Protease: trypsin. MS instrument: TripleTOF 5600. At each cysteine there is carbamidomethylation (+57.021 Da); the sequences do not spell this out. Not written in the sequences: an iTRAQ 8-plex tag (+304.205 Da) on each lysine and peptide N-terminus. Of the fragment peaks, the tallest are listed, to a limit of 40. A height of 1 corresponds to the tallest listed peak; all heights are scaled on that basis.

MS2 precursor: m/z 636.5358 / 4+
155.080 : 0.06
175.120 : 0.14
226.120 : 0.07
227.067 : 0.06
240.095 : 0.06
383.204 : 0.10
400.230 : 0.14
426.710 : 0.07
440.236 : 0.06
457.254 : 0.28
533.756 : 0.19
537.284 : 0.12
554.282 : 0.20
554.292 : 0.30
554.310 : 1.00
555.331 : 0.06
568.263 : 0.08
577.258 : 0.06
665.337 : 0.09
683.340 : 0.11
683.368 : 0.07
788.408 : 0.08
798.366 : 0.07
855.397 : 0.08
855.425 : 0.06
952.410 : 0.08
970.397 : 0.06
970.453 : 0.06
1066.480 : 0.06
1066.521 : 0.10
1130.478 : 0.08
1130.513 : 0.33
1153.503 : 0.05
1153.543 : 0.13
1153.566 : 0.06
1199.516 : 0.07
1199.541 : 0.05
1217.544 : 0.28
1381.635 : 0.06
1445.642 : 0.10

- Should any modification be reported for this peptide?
  Yes. Mods: oxidation on M1.

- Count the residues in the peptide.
  Length: 19 residues.

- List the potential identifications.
  1. M[+15.9949]REDYDSVEQDGDEPGPQR | 0.99

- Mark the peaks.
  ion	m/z
y1	175.120
y3	400.230
y4	457.254
y5	554.310
y6	683.340
y7	798.366
y8	855.397
b4++	426.710
b6	1130.513
b7	1217.544
b9	1445.642
y3-NH3	383.204
y5-NH3	537.284
y6-H2O	665.337
y9-H2O	952.410
b7-CH4SO	1153.543
b7-H2O	1199.541
PG internal	155.080
PQ internal	226.120

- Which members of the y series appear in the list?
  y1, y3, y4, y5, y6, y7 and y8.

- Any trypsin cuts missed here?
  Yes, 1: after R2.

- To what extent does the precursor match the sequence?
  Against the calculated m/z of 636.5369, the error is -1.7 ppm.